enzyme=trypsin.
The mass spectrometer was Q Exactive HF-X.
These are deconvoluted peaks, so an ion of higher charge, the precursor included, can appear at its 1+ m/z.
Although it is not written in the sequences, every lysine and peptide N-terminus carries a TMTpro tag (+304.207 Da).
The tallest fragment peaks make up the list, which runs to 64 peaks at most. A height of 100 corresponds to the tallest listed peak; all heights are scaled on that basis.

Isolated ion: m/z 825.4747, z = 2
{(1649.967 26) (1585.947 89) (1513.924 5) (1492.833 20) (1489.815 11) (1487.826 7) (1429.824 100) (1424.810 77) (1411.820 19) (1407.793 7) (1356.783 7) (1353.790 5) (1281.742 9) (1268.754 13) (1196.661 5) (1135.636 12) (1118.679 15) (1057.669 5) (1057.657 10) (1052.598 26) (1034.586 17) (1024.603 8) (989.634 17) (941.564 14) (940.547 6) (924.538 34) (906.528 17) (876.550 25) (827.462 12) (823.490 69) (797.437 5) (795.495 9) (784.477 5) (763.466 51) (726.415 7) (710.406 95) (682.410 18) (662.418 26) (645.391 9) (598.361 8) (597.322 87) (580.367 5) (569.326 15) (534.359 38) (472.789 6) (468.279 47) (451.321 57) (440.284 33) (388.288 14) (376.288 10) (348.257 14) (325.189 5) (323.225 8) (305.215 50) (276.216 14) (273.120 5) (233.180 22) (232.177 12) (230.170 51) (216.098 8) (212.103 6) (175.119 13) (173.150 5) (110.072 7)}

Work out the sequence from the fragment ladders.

Converting the precursor at m/z 825.4747 (2+) to neutral mass gives 1648.935 Da.

y ladder from the C-terminus, baseline water + proton = 19.018:
y1 451.321: +432.303 = K(+304.21)
y2 598.361: +147.040 = M(+15.99)
y3 726.415: +128.054 = Q
y4 827.462: +101.047 = T
y5 940.547: +113.085 = L/I
Subtract the last y ion from the whole peptide (MH+): 709.40 = a gap, not read here

b ladder, starting at 1.007 for a proton, read from the N-terminus:
b1 468.279: +467.272 = Y with the terminal +304.21
b2 597.322: +129.043 = E
b3 710.406: +113.084 = L/I
b4 823.490: +113.084 = L/I
b5 924.538: +101.048 = T
b6 1052.598: +128.060 = Q
From the end of the b ladder to the whole peptide (MH+, less water): 579.33 = a gap consistent with K(+304.21) + M(+15.99)

The peptide YELLTQM[Oxidation]K is the match, with a theoretical mass of 1648.936 Da. The mass differences alone cannot distinguish L from I.

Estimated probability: 0.99
Peak labels: 305.215 (cleaved tag) | 440.284 (a1) | 451.321 (y1) | 468.279 (b1) | 534.359 (y2-CH4SO) | 569.326 (a2) | 597.322 (b2) | 598.361 (y2) | 662.418 (y3-CH4SO) | 682.410 (a3) | 710.406 (b3) | 726.415 (y3) | 763.466 (y4-CH4SO) | 795.495 (a4) | 823.490 (b4) | 827.462 (y4) | 876.550 (y5-CH4SO) | 906.528 (b5-H2O) | 924.538 (b5) | 940.547 (y5) | 989.634 (y6-CH4SO) | 1024.603 (a6) | 1034.586 (b6-H2O) | 1052.598 (b6) | 1118.679 (y7-CH4SO) | 1135.636 (b7-CH4SO)